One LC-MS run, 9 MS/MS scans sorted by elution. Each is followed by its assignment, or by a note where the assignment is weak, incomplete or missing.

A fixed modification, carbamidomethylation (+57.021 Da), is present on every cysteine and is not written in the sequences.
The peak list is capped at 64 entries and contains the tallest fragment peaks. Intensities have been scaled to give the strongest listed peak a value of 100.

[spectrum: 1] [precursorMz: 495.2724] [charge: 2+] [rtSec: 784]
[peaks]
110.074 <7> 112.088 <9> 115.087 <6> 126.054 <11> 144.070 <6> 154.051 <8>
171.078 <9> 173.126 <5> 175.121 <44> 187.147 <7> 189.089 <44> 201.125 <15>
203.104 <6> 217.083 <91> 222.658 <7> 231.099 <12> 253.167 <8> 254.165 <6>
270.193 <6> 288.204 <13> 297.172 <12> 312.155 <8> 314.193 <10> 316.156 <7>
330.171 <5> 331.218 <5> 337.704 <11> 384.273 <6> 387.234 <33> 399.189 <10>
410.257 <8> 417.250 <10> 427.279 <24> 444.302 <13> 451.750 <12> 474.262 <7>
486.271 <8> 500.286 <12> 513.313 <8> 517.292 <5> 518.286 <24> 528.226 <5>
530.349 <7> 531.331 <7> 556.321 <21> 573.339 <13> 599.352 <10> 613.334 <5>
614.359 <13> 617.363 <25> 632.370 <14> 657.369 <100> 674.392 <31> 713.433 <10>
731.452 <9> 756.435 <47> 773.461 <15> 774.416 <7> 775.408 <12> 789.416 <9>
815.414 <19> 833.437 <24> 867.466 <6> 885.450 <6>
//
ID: SEVTELRR
Certainty: probable, 95%
Matched peaks: [(175.121, "y1"), (331.218, "y2"), (444.302, "y3"), (573.339, "y4"), (674.392, "y5"), (337.704, "y5²⁺"), (773.461, "y6"), (387.234, "y6²⁺"), (451.750, "y7²⁺"), (217.083, "b2"), (316.156, "b3"), (815.414, "b7"), (314.193, "y2-NH3"), (427.279, "y3-NH3"), (556.321, "y4-NH3"), (657.369, "y5-NH3"), (756.435, "y6-NH3"), (399.189, "b4-H2O"), (528.226, "b5-H2O"), (189.089, "a2"), (486.271, "precursor-H2O²⁺"), (270.193, "internal-LR")]

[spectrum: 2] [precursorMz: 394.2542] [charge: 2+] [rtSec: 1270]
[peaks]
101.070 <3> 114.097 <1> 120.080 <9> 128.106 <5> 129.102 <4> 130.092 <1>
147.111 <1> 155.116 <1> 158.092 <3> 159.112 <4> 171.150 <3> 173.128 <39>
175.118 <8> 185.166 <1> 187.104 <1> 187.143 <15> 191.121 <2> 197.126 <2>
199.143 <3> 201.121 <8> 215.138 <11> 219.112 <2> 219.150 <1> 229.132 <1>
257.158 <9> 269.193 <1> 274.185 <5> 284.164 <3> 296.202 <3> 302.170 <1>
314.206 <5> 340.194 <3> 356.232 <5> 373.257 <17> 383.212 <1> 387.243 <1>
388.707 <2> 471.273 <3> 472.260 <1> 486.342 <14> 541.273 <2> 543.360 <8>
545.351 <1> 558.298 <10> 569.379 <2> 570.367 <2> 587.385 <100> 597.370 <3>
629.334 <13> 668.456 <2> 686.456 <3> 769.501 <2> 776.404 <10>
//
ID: TVTIVVR
Certainty: probable, 95%
Matched peaks: [(175.118, "y1"), (274.185, "y2"), (373.257, "y3"), (486.342, "y4"), (587.385, "y5"), (686.456, "y6"), (201.121, "b2"), (302.170, "b3"), (158.092, "y1-NH3"), (257.158, "y2-NH3"), (356.232, "y3-NH3"), (569.379, "y5-H2O"), (570.367, "y5-NH3"), (668.456, "y6-H2O"), (284.164, "b3-H2O"), (173.128, "a2"), (171.150, "internal-VV-CO"), (187.143, "internal-TI-CO"), (197.126, "internal-TI-H2O"), (199.143, "internal-VV"), (215.138, "internal-TI"), (314.206, "internal-VTI")]

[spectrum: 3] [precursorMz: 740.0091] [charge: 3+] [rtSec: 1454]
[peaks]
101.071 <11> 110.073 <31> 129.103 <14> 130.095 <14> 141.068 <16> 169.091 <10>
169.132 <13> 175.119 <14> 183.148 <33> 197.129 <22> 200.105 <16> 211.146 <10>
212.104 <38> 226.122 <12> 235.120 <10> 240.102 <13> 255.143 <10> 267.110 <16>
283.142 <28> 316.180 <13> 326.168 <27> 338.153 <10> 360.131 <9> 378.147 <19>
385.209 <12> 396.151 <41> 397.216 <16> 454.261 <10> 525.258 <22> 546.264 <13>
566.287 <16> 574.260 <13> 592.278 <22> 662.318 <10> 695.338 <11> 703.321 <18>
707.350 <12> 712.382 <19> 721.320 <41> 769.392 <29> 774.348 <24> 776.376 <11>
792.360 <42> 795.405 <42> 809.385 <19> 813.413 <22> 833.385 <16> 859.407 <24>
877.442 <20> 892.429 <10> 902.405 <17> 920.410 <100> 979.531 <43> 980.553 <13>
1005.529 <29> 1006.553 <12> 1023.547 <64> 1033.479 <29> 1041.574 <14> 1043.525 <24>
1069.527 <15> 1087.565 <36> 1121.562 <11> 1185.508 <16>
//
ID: unidentified

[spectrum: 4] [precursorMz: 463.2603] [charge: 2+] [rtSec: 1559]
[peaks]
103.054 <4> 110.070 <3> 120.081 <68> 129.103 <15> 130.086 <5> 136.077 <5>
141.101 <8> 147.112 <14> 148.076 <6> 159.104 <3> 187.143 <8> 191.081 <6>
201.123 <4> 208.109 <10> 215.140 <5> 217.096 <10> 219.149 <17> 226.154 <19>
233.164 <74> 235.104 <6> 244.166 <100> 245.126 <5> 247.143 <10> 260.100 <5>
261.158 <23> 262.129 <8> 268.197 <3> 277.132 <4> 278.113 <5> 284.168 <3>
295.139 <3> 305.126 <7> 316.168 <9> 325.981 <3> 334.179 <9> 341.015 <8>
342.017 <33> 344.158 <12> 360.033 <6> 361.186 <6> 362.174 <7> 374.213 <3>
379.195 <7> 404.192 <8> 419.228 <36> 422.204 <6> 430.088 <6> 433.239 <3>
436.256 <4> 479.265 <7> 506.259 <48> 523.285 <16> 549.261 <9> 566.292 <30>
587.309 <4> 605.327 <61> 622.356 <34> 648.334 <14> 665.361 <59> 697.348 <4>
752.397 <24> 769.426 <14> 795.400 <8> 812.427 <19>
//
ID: FLVGFTNK
Certainty: uncertain, 55%
Other contenders: something unlisted (uncertain, 45%)
Matched peaks: [(147.112, "y1"), (566.292, "y5"), (261.158, "b2"), (665.361, "b6"), (129.103, "y1-H2O"), (130.086, "y1-NH3"), (549.261, "y5-NH3"), (648.334, "y6-NH3"), (233.164, "a2"), (120.081, "immonium F")]

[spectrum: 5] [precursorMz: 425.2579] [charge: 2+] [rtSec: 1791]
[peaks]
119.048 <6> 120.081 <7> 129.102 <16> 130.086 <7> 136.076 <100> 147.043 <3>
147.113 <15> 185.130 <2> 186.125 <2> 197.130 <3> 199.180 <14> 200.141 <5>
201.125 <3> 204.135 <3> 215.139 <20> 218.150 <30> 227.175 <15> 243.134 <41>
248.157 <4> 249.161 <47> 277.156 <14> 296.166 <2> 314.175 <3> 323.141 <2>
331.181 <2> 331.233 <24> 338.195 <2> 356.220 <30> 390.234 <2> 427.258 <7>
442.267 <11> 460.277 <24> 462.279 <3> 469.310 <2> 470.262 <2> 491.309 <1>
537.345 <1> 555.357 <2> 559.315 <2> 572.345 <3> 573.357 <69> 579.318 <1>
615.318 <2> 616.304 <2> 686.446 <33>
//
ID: YLIEIAK
Certainty: probable, 95%
Matched peaks: [(147.113, "y1"), (218.150, "y2"), (331.233, "y3"), (460.277, "y4"), (573.357, "y5"), (686.446, "y6"), (277.156, "b2"), (390.234, "b3"), (129.102, "y1-H2O"), (130.086, "y1-NH3"), (200.141, "y2-H2O"), (201.125, "y2-NH3"), (442.267, "y4-H2O"), (555.357, "y5-H2O"), (249.161, "a2"), (185.130, "internal-IA"), (199.180, "internal-LI-CO"), (215.139, "internal-IE-CO"), (227.175, "internal-LI"), (243.134, "internal-IE"), (356.220, "internal-LIE"), (427.258, "internal-IEIA"), (136.076, "immonium Y")]

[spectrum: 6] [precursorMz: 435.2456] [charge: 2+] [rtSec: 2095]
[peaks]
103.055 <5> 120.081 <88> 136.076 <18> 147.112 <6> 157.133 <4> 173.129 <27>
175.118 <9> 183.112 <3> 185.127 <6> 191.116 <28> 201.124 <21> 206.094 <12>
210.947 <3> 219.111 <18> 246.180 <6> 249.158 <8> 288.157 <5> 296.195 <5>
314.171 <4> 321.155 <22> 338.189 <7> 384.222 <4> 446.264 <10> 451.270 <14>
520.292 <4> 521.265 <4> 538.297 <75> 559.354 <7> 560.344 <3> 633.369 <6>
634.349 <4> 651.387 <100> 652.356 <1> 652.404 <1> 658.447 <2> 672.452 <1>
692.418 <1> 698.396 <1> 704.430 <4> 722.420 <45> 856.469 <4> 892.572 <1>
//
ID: no peptide assigned

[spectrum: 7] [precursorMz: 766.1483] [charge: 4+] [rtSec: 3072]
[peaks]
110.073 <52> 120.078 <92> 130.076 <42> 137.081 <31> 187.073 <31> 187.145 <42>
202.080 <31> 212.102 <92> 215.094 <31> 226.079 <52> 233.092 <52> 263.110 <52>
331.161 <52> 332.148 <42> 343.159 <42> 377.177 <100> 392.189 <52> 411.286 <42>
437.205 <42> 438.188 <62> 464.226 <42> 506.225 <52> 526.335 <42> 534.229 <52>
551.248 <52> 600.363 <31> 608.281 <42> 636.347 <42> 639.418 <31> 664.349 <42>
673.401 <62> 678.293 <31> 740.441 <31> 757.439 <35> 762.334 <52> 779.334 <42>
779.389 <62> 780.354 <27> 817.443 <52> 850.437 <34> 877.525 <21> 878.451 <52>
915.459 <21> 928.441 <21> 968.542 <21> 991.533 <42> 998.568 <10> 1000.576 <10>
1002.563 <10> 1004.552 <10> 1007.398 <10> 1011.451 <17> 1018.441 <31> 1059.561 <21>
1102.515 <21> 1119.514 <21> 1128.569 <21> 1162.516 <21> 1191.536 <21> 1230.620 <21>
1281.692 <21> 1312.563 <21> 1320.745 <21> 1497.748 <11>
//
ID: no reliable match

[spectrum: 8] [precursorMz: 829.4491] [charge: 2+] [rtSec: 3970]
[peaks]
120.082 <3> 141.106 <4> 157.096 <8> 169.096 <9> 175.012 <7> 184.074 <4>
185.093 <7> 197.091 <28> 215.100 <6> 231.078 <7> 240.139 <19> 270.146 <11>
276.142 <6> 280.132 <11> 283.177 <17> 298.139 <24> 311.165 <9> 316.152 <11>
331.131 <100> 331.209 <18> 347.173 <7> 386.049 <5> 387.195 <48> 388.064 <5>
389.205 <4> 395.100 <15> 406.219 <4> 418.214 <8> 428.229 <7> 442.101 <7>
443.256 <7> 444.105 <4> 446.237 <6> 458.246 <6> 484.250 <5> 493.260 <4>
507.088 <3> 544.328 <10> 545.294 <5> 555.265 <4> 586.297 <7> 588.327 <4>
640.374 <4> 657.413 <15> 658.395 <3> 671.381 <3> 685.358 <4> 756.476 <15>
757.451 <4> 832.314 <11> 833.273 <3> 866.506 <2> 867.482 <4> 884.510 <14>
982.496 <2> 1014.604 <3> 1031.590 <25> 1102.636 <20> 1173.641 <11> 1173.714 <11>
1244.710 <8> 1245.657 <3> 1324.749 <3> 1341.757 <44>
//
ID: no reliable match

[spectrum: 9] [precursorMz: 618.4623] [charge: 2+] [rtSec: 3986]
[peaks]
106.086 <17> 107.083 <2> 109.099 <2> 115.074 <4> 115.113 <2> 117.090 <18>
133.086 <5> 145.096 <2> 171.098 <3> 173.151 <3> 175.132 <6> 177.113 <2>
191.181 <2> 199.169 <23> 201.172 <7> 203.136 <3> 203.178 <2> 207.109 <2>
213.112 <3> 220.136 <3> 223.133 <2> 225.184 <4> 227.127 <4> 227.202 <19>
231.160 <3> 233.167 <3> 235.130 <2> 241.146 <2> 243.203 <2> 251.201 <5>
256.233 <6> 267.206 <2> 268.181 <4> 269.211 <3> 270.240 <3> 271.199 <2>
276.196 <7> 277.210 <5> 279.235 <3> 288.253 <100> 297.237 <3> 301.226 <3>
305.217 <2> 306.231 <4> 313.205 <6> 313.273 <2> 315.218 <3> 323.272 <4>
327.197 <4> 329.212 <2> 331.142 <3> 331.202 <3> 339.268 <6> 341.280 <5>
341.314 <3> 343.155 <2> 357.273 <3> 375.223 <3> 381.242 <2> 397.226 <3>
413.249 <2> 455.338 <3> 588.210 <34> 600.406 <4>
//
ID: no peptide assigned

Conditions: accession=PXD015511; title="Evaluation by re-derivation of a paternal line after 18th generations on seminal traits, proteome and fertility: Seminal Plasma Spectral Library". The biological source of the sample is Oryctolagus cuniculus. Pooled seminal plasma was resolved by 1D SDS-PAGE into 5 slices, in-gel trypsin digested, and analysed by nano-LC (C18, 30 min gradient) on a TripleTOF 5600 in data-dependent acquisition for a spectral library. Sample conditions: strain: paternal line R; material: seminal plasma; extract: 1D SDS-PAGE gel slices, in-gel trypsin digest. The sample was digested using trypsin. Spectra from TripleTOF 5600.